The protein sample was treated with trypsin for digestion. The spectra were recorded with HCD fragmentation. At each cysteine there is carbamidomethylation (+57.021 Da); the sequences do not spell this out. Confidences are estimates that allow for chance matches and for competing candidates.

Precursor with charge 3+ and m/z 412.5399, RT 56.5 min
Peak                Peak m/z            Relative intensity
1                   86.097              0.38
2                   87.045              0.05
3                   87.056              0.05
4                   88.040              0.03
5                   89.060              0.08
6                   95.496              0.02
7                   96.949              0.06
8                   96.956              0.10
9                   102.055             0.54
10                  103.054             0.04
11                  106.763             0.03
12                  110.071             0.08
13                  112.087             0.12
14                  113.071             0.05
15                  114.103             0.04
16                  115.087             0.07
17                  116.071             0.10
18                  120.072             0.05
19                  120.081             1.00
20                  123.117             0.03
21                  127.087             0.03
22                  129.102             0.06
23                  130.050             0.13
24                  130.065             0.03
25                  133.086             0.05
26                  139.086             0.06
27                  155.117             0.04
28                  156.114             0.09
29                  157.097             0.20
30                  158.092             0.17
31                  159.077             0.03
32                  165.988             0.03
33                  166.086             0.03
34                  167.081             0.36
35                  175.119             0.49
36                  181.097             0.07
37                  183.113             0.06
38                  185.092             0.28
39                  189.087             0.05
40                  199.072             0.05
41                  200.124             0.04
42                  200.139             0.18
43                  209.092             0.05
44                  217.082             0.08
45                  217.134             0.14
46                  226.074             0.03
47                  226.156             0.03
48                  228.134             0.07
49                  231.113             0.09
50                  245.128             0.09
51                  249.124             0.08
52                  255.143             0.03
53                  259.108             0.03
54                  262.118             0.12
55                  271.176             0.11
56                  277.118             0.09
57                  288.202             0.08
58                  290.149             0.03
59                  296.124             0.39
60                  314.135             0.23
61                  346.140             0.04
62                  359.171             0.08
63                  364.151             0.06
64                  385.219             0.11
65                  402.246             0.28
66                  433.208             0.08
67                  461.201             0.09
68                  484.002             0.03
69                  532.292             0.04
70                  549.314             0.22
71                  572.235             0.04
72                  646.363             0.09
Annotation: 175.12 -> y1 +R; 288.20 -> y2 +L; 402.25 -> y3 +N; 549.31 -> y4 +F; 646.36 -> y5 +P; 185.09 -> b2 +PS; 314.14 -> b3 +E; 461.20 -> b4 +F; 158.09 -> y1-NH3; 271.18 -> y2-NH3; 385.22 -> y3-NH3; 532.29 -> y4-NH3; 167.08 -> b2-H2O; 296.12 -> b3-H2O; 572.24 -> b5-H2O; 157.10 -> a2; 433.21 -> a4; 189.09 -> internal-SE-CO; 199.07 -> internal-SE-H2O; 200.14 -> internal-NL-CO; 217.08 -> internal-SE; 217.13 -> internal-PF-CO; 228.13 -> internal-NL; 245.13 -> internal-PF; 249.12 -> internal-EF-CO; 259.11 -> internal-EF-H2O; 262.12 -> internal-FN; 277.12 -> internal-EF; 346.14 -> internal-SEF-H2O; 359.17 -> internal-PFN; 364.15 -> internal-SEF; 86.10 -> imm(L/I); 87.06 -> imm(N); 102.06 -> imm(E); 112.09 -> imm(R-NH3); 120.08 -> imm(F)
Top hit: PSEFEPFNLR
Estimated confidence: 0.99
Calculated mass: 1234.5982 Da | Backbone bonds with an ion: 8 of 9 | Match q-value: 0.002